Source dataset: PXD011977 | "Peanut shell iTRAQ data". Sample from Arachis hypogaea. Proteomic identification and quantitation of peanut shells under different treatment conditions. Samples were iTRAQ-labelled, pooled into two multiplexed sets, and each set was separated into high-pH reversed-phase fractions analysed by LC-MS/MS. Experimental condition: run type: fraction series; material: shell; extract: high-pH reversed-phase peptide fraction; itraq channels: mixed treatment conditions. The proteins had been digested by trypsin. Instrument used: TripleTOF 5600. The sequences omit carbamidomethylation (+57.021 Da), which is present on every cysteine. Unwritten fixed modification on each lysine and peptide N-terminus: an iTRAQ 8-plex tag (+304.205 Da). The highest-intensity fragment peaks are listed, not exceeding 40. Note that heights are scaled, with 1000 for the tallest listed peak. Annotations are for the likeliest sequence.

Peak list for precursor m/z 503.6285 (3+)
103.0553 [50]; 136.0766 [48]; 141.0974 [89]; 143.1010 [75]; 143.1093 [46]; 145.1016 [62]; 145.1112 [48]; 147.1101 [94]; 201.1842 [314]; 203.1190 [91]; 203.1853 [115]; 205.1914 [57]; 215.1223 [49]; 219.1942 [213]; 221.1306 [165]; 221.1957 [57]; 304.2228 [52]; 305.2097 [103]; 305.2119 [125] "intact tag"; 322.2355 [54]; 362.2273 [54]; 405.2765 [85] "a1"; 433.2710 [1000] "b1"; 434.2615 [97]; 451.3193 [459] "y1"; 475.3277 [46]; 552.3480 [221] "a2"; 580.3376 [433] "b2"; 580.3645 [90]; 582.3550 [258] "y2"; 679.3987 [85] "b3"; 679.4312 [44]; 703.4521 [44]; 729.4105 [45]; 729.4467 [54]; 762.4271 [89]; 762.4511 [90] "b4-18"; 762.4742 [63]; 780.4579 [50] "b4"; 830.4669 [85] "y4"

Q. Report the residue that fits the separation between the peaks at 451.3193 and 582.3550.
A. For a gap of 131.0357, the match is methionine (M), with residue mass 131.0405.

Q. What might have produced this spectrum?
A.
#1 QFVTFMK (prob. 99%)

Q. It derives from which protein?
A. Translationally-controlled tumor protein homolog (Ahy_B09g096458, A0A444XKY6), residues 86 to 92; the same sequence is also encoded elsewhere (other genes: 1).

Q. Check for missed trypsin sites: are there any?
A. Missed sites: 0.

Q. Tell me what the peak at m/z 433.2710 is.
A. The signal at m/z 433.2710 corresponds to b1, namely the first residue (Q), charge 1+.

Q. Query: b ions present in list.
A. b1, b2, b3 and b4.